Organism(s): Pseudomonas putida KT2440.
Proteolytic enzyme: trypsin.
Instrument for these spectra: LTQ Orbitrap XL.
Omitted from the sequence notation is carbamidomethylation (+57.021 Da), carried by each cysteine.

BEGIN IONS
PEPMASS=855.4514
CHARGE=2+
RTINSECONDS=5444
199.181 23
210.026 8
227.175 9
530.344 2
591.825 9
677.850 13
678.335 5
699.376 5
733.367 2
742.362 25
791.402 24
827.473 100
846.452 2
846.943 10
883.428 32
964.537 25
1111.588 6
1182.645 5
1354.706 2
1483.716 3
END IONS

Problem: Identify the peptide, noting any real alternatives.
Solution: LIEGDAFHPAENIRK [99%]

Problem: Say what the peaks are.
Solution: y4 at 530.344, y7 at 827.473, y8 at 964.537, y9 at 1111.588, y10 at 1182.645, y10^2 at 591.825, y12 at 1354.706, y12^2 at 677.850, y13 at 1483.716, y13^2 at 742.362, b2 at 227.175, b8 at 883.428, y13-18^2 at 733.367, a2 at 199.181, precursor-18^2 at 846.452, precursor-17^2 at 846.943

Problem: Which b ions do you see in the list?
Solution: b2 and b8.

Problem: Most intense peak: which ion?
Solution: The signal at m/z 827.473 corresponds to y7, namely the last 7 residues (PAENIRK), charge 1+.